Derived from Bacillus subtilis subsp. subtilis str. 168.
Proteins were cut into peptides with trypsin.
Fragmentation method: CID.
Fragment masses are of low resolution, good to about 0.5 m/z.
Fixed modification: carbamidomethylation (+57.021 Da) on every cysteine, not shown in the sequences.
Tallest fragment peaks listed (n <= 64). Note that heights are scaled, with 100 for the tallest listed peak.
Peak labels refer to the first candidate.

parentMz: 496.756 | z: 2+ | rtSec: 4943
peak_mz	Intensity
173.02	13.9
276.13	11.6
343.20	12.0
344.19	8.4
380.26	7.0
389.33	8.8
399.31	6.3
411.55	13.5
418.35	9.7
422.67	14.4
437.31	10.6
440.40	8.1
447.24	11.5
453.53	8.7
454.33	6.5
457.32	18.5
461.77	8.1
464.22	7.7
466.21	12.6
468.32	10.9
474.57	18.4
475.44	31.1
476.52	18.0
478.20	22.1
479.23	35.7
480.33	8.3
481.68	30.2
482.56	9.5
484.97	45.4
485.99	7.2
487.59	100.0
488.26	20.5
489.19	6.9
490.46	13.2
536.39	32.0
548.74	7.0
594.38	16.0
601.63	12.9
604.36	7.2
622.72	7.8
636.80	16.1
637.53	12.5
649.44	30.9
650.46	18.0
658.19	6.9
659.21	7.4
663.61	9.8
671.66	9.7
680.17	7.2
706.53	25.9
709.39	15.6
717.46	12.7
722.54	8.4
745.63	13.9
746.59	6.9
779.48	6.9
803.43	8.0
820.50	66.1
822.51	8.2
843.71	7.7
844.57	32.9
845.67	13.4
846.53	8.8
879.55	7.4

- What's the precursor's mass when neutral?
  Subtract 1.00728 from the m/z and multiply the result by 2: 991.497 Da.

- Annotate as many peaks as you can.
  276.13	y2
389.33	y3
536.39	y4
649.44	y5
706.53	y6
820.50	y7
173.02	b1
344.19	b3
457.32	b4
604.36	b5
717.46	b6
803.43	y7-NH3
487.59	parent-H2O++

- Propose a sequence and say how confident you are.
  [Carbamyl]-ENGLFIEK
Confidence in the match: 90%
Alternative assignments: -

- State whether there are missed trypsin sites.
  There are none.